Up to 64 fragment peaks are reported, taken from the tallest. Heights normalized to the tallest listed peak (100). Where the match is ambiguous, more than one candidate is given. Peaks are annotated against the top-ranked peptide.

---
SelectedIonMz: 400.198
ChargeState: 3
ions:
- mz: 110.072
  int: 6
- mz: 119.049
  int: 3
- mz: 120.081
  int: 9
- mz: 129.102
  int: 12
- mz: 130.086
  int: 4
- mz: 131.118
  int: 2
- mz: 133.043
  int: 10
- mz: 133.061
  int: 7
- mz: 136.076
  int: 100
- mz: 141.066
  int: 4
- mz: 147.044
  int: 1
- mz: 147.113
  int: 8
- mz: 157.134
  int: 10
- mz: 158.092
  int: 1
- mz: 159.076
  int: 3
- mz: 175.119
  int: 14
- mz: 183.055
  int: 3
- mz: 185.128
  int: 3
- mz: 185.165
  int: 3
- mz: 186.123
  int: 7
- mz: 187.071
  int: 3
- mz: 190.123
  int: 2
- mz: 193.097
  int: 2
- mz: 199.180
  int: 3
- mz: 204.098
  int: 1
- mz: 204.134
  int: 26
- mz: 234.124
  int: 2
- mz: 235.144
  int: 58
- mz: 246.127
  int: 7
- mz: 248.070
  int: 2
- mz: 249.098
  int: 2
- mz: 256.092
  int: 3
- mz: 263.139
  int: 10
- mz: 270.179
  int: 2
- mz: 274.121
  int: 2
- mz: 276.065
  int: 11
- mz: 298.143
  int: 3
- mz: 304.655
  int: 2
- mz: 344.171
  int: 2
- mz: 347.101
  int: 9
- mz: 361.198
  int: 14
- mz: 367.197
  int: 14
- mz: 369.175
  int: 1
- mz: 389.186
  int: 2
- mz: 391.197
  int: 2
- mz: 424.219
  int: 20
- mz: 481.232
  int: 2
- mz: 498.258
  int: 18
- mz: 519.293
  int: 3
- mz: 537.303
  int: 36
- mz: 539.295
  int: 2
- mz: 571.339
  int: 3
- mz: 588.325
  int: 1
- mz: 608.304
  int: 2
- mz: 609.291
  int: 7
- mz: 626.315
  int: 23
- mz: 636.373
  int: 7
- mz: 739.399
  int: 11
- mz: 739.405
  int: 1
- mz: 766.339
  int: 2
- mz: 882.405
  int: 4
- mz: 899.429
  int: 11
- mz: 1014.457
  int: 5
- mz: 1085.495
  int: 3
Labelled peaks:
175.119  y1 +R
361.198  y2 +W
498.258  y3 +H
626.315  y4 +Q
739.399  y5 +I
899.429  y6 +C(+57.02)
1014.457  y7 +D
1085.495  y8 +A
185.128  b2 +LA
158.092  y1-17
344.171  y2-17
481.232  y3-17
608.304  y4-18
609.291  y4-17
882.405  y6-17
157.134  a2
347.101  int. ADC(+57.02)
110.072  immonium H
133.043  immonium C(cam)
Leading candidate: LADC(+57.02)IQHWR [0.99]
Molecular formula: C52H79N17O14S
Cleavages seen: 8 of 8
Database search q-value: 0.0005
Precursor neutral mass: 1197.572 Da

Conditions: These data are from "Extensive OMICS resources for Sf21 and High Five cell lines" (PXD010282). The study covers Spodoptera frugiperda and Trichoplusia ni. Sample conditions: strain: Sf21; material: cells; extract: tryptic peptides, high pH reversed-phase prefractionated; method: MaxQuant Andromeda peak list, HCD FTMS. Proteolytic enzyme: trypsin. Processing: isotope clusters collapsed and converted to charge 1; other peaks left as measured.